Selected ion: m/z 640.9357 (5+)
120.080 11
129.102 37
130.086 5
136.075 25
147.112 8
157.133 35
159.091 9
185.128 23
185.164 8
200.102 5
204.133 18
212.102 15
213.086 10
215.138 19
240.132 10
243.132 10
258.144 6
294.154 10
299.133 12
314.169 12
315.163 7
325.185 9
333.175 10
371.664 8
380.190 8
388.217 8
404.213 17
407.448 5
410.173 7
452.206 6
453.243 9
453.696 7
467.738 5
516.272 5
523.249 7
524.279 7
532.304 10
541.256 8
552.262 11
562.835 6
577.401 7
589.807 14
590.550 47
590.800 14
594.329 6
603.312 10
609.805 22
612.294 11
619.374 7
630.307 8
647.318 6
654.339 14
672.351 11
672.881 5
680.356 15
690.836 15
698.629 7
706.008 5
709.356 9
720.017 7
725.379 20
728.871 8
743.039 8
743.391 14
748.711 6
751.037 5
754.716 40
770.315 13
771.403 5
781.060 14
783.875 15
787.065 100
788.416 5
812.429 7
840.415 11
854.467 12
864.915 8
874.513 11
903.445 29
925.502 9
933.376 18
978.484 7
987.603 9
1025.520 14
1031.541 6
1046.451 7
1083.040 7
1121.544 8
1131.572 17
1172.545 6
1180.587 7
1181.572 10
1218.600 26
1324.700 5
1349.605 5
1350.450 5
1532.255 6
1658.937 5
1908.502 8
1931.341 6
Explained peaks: 147.11 is y1+ +K, 204.13 is y2+ +G, 333.18 is y3+ +E, 404.21 is y4+ +A, 532.30 is y5+ +K, 788.42 is y7+ +QQ, 903.45 is y8+ +D, 1031.54 is y9+ +K, 516.27 is y9++, 589.81 is y10++ +F, 647.32 is y11++ +D, 690.84 is y12++ +S, 783.88 is y13++ +W, 840.42 is y14++ +L, 603.31 is y15+++ +K, 1025.52 is y17++ +LE, 1083.04 is y18++ +D, 1131.57 is y19++ +P, 754.72 is y19+++, 787.07 is y20+++ +P, 185.13 is b2+ +AL, 314.17 is b3+ +E, 672.35 is b7+, 743.39 is b8+ +A, 129.10 is y1-H2O+, 130.09 is y1-NH3+, 315.16 is y3-H2O+, 258.14 is y5-NH3++, 771.40 is y7-NH3+, 654.34 is b7-H2O+, 725.38 is b8-H2O+, 157.13 is a2+, 213.09 is int PD, 215.14 is int LE-CO, 243.13 is int LE, 552.26 is int PPDLE, 680.36 is int PPDLEK, 120.08 is F immonium, 159.09 is W immonium
Matches:
- ALELSGTAVPPDLEKLWSDFKDQQKAEGK | secure, 99%
Elemental formula: C143H226N36O47
Intensity explained: 52%
From protein: Probable ATP-dependent RNA helicase DDX46 (DDX46, Q7L014)
Location: 737-765
Organism: Homo sapiens
Neutral mass: 3199.642 Da

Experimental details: The sample comes from Homo sapiens. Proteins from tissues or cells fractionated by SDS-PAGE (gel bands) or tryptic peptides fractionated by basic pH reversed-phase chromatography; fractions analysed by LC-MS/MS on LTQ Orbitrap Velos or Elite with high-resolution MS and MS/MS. The sample: clinical group: histologically normal; time: fetal; material: testis; extract: basic reversed-phase peptide fractionation; method: basic reversed-phase fractionation, LTQ Orbitrap Elite; fraction: 14. The sample was digested using trypsin. For these spectra the fragmentation method was HCD.